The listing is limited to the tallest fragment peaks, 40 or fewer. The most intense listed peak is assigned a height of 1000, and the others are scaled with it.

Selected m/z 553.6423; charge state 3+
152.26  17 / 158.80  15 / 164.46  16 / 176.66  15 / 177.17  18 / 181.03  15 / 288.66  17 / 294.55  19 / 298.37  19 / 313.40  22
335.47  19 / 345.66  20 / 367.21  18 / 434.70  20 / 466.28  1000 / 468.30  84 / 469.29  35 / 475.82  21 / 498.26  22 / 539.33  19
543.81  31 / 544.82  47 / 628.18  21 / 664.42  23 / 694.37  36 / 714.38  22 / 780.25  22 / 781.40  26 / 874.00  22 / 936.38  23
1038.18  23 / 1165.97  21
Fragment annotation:
  468.30 y4
  664.42 y6
  539.33 y10^2
  466.28 y12^3
  498.26 b8^2
  694.37 b12^2
Peptide: FDYRGRLSPVPVPR 90%
PTMs: none
Molecular formula: C76H119N23O19
Mass error: -0.1 ppm
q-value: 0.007
Precursor neutral mass: 1657.905 Da
Order not fixed by the main ion series: F1-D2, Y3-R4, G5-S8, P9-V10, P11-V12, P13-R14

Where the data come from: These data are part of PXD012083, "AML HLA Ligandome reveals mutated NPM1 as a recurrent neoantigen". Sample source (organism): Homo sapiens. Recorded for this sample: material: peripheral blood mononuclear cells; clinical group: acute myeloid leukemia; extract: HLA-bound peptides (immunoprecipitation). Protease treatment was omitted before the peptides were measured. For these spectra the fragmentation method was CID.